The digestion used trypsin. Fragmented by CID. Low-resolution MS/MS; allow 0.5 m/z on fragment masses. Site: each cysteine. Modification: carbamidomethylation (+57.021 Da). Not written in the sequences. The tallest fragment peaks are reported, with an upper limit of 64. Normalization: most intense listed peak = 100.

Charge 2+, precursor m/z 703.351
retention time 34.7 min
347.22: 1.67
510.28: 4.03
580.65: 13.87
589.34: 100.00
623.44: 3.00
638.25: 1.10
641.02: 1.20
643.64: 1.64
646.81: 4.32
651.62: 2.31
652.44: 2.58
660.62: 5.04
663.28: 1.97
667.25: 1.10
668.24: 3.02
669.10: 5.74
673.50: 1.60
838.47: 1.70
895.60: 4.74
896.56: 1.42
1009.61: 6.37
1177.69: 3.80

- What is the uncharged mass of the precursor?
  The m/z less the proton mass (1.00728), all multiplied by 2, is 1404.687 Da.

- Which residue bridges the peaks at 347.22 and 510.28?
  Subtraction gives 163.06, which matches the residue mass of tyrosine (Y) (163.06).

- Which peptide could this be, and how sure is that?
  IDPANGNTIYAEK [near certain, 99%]

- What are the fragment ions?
  y11^2+ = 589.34; y11-H2O^2+ = 580.65; y9 = 1009.61; y8 = 895.60; y12^2+ = 646.81; y4 = 510.28; y11 = 1177.69; y5 = 623.44; y3 = 347.22; b9 = 896.56